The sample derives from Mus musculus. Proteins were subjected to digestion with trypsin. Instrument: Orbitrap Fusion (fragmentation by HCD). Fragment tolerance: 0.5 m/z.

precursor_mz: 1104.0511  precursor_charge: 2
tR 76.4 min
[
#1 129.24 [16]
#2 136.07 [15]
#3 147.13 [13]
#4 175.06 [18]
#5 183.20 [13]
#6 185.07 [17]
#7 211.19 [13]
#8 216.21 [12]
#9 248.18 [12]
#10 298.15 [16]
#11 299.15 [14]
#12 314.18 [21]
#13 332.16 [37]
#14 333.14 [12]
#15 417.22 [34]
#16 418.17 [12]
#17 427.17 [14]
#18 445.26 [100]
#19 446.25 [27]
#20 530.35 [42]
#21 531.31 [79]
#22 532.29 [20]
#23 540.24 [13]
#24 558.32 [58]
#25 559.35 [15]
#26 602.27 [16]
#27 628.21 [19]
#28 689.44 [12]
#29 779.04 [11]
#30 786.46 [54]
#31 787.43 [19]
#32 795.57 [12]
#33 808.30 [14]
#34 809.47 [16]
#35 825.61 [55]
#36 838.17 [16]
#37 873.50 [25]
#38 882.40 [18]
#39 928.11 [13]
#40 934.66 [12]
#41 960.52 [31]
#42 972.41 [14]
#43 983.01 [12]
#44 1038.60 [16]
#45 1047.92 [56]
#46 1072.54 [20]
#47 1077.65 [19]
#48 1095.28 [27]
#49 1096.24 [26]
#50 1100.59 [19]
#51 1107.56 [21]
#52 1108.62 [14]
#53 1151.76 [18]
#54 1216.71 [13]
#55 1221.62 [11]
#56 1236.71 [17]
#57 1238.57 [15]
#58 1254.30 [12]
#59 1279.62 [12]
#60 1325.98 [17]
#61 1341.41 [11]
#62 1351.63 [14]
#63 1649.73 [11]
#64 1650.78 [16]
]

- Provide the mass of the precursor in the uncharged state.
  Taking the proton mass 1.00728 off the m/z and then multiplying by 2 gives 2206.088 Da.

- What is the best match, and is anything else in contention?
  IPSFLPNSDEFSSPSAPSVTK (99%)

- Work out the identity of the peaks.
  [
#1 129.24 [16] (?)
#2 136.07 [15] (?)
#3 147.13 [13] (y1)
#4 175.06 [18] (?)
#5 183.20 [13] (a2)
#6 185.07 [17] (?)
#7 211.19 [13] (b2)
#8 216.21 [12] (?)
#9 248.18 [12] (y2)
#10 298.15 [16] (b3)
#11 299.15 [14] (?)
#12 314.18 [21] (?)
#13 332.16 [37] (?)
#14 333.14 [12] (?)
#15 417.22 [34] (a4 or y4-17)
#16 418.17 [12] (?)
#17 427.17 [14] (b4-18)
#18 445.26 [100] (b4)
#19 446.25 [27] (b4 isotope)
#20 530.35 [42] (a5)
#21 531.31 [79] (y5)
#22 532.29 [20] (y5 isotope)
#23 540.24 [13] (b5-18)
#24 558.32 [58] (b5)
#25 559.35 [15] (b5 isotope)
#26 602.27 [16] (y6)
#27 628.21 [19] (?)
#28 689.44 [12] (y7)
#29 779.04 [11] (?)
#30 786.46 [54] (y8)
#31 787.43 [19] (y8 isotope)
#32 795.57 [12] (?)
#33 808.30 [14] (?)
#34 809.47 [16] (?)
#35 825.61 [55] (y16^2+)
#36 838.17 [16] (?)
#37 873.50 [25] (y9)
#38 882.40 [18] (y17^2+)
#39 928.11 [13] (?)
#40 934.66 [12] (?)
#41 960.52 [31] (y10)
#42 972.41 [14] (?)
#43 983.01 [12] (?)
#44 1038.60 [16] (?)
#45 1047.92 [56] (y20^2+)
#46 1072.54 [20] (a10)
#47 1077.65 [19] (?)
#48 1095.28 [27] (parent-18^2+)
#49 1096.24 [26] (?)
#50 1100.59 [19] (b10)
#51 1107.56 [21] (y11)
#52 1108.62 [14] (y11 isotope)
#53 1151.76 [18] (?)
#54 1216.71 [13] (?)
#55 1221.62 [11] (?)
#56 1236.71 [17] (y12)
#57 1238.57 [15] (?)
#58 1254.30 [12] (?)
#59 1279.62 [12] (?)
#60 1325.98 [17] (?)
#61 1341.41 [11] (?)
#62 1351.63 [14] (y13)
#63 1649.73 [11] (y16)
#64 1650.78 [16] (?)
]

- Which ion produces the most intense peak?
  Ion b4 is the peak at m/z 445.26: the first 4 residues (IPSF), charge 1+.

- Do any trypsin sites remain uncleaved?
  Missed sites: 0.